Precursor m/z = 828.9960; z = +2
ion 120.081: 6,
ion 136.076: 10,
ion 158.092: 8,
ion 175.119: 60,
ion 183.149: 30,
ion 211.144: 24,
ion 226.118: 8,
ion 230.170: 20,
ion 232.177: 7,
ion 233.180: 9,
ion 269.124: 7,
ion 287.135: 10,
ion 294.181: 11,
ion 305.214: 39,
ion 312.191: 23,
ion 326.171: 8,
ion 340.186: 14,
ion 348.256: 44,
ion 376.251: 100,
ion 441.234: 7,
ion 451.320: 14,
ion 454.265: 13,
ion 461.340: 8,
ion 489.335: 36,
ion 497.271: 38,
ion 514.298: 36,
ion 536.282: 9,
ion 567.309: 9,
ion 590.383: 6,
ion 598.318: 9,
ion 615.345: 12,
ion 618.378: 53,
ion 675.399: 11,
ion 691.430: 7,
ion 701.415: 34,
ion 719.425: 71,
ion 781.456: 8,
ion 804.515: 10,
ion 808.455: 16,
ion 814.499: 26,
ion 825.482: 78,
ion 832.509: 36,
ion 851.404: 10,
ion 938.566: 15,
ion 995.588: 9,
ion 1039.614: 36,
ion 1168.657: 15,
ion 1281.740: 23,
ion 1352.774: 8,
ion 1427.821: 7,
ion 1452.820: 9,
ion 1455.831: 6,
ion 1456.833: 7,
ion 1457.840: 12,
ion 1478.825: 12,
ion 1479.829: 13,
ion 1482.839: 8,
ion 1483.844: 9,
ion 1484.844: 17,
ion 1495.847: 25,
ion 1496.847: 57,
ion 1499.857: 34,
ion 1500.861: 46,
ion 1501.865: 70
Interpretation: [TMTpro]-ALETIPITPIER (very strong)
Chemical formula: C69[13C]7H130N16[15N]2O22; Calculated monoisotopic mass: 1655.9783 Da; Error: -0.5 ppm; Bonds covered: 8 of 11; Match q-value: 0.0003; Residues whose order the peaks leave open: P6-I7, P9-E11
Annotated peaks: y1 = 175.119, y4 = 514.298, y5 = 615.345, y7 = 825.482, y8 = 938.566, y9 = 1039.614, y10 = 1168.657, y11 = 1281.740, b1 = 376.251, b2 = 489.335, b3 = 618.378, b4 = 719.425, b5 = 832.509, y1-NH3 = 158.092, y2-NH3 = 287.135, y4-NH3 = 497.271, y5-NH3 = 598.318, y7-NH3 = 808.455, b4-H2O = 701.415, b5-H2O = 814.499, a1 = 348.256, a2 = 461.340, a3 = 590.383, a4 = 691.430, a5 = 804.515, internal-IP-CO = 183.149, internal-IP = 211.144, internal-TIP-H2O = 294.181, internal-TIP = 312.191, internal-PIE = 340.186, internal-ETIP = 441.234, cleaved tag = 305.214

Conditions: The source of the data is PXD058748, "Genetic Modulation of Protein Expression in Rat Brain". Sampled organism(s): Rattus norvegicus. Recorded for this sample: material: whole brain. Peptides were generated by digestion with trypsin. Spectra from Orbitrap Fusion, fragmentation method HCD.